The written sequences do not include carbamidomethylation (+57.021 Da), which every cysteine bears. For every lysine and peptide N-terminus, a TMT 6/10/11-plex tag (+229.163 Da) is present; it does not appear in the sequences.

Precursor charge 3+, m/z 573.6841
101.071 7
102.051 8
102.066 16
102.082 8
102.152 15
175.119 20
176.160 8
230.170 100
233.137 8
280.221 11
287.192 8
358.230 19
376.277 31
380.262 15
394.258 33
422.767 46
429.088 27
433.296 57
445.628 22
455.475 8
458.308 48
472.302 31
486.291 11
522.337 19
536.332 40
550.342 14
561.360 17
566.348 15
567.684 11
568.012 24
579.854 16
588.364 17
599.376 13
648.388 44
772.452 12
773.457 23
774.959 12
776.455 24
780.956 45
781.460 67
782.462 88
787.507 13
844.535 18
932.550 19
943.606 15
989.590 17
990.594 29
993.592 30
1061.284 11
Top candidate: KAEGVQSQGK
Confidence in the match: 99%
Also possible: none close
Modified residues: only the fixed ones; Monoisotopic mass: 1718.0295 Da; Precursor error: +0.6 ppm; Intensity explained: 45%; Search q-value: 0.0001; Measured neutral mass: 1718.030 Da; Order not fixed by the main ion series: K1-E3
Explained peaks: 101.071 (imm. Q); 230.170 (cleaved tag); 376.277 (y1); 394.258 (b3++); 422.767 (b4++); 433.296 (y2); 472.302 (b5++); 536.332 (b6++); 561.360 (y3); 567.684 (precursor-H2O+++); 568.012 (precursor-NH3+++); 579.854 (b7++); 648.388 (y4); 776.455 (y5); 787.507 (b3); 844.535 (b4); 932.550 (y7); 943.606 (b5)

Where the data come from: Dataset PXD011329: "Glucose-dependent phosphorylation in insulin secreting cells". The sample was prepared from Rattus norvegicus. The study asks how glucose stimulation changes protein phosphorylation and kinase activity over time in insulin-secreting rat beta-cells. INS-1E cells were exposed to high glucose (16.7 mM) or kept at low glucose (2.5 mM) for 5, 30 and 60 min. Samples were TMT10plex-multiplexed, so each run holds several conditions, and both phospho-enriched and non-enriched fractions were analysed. Sample details: strain: INS-1E; material: cell lysate; medium: Krebs-Ringer bicarbonate HEPES buffer; multiplexed conditions: high glucose 16.7 mM and low glucose 2.5 mM at 5, 30 and 60 min. Proteins were subjected to digestion with trypsin. Instrument: LTQ Orbitrap Elite.